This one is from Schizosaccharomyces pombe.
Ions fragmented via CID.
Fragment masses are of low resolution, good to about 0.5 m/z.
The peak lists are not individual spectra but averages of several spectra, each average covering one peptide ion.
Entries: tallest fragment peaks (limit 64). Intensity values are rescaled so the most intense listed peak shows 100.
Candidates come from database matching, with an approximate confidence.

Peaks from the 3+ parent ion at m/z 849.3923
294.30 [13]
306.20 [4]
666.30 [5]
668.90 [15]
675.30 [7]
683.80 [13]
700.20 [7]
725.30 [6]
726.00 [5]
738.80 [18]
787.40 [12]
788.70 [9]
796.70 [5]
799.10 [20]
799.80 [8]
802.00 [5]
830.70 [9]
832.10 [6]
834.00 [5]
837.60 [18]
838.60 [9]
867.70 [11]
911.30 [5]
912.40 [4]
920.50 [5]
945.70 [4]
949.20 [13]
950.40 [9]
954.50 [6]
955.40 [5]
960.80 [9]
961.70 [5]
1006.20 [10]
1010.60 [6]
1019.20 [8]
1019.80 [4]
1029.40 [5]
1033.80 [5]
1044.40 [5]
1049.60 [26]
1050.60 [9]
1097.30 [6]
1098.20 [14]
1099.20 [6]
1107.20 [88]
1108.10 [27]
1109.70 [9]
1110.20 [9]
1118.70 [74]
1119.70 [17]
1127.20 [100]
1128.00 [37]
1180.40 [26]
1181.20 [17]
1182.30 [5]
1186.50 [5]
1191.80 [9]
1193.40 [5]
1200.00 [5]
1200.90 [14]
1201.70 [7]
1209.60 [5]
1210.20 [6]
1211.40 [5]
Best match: WFDSNYHFLRPEVSEETDFK
Match confidence: confident
PTMs: none
Elemental formula: C118H160N28O36
Source protein: Probable 5-methyltetrahydropteroyltriglutamate--homocysteine methyltransferase (met26, Q9UT19)
Position in protein: 122-141
Fragment matches:
- y2, 294.30
- y11 2+, 668.90
- y12 2+, 725.30
- y13 2+, 799.10
- y14 2+, 867.70
- y15 2+, 949.20
- y16 2+, 1006.20
- y17 2+, 1049.60
- y18 2+, 1107.20
- b8, 1097.30
- b10 2+, 683.80
- b16 2+, 1019.20
- b18 2+, 1127.20
- b19 2+, 1200.90
- y18-H2O 2+, 1098.20
- b13-H2O 2+, 837.60
- b19-H2O 2+, 1191.80
- a2, 306.20
- y10 or y19 2+, 1180.40